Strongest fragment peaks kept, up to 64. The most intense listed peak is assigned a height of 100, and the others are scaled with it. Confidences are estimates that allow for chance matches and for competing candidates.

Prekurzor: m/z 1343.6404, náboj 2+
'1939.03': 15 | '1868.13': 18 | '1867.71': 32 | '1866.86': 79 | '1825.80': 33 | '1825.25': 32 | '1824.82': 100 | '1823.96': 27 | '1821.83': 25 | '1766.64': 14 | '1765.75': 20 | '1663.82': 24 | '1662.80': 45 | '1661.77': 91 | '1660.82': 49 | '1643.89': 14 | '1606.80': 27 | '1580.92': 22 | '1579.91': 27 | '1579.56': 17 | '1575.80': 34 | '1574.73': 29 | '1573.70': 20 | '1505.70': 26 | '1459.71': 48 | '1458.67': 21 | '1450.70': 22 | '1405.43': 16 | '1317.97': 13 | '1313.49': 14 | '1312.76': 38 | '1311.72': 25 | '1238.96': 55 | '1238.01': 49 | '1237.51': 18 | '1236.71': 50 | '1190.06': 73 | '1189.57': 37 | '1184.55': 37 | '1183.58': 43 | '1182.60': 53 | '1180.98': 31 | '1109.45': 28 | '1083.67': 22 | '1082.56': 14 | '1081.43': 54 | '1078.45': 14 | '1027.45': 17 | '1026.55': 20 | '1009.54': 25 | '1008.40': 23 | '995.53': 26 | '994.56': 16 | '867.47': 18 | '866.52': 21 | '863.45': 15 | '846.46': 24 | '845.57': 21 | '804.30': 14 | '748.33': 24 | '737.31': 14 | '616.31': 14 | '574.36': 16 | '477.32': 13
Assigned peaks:
m/z 1081.43: y9
m/z 1182.60: y10
m/z 1238.01: y21^2
m/z 1660.82: y14
m/z 1183.58: y10 isotope
m/z 1823.96: y15
m/z 1311.72: y11
m/z 1008.40: b9-H2O
m/z 866.52: y7
m/z 1458.67: y12
m/z 845.57: b8-H2O
m/z 1026.55: b9
m/z 1573.70: y13
m/z 994.56: y8
m/z 574.36: y5
m/z 863.45: b8
m/z 737.31: y6
m/z 1082.56: y9 isotope
m/z 477.32: b4
Proposed peptide: VITYEGSLYSDFETSQEYNLLSK, probability 0.99
Modifications: none
Elemental formula: C121H180N26O43
Error: -1.3 ppm
Protein: General transcription and DNA repair factor IIH subunit TFB2 (TFB2, Q02939)
Position in protein: 451-473
Neutral mass: 2685.266 Da
Order not fixed by the main ion series: V1-I2, T3-Y4, E5-L8, N19-K23

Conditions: Material from Saccharomyces cerevisiae was analysed. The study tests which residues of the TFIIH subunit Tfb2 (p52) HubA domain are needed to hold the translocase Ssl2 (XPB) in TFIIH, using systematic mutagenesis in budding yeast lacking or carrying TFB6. The sample: material: Rad3-protein A immunoprecipitate (TFIIH) from whole-cell extract; medium: CSM minus leucine; extract: IgG pull-down, TEV elution, trypsin digest. Proteins were cut into peptides with trypsin. Measurements were performed with Orbitrap Eclipse as the instrument. Fragment masses are of low resolution, good to about 0.5 m/z.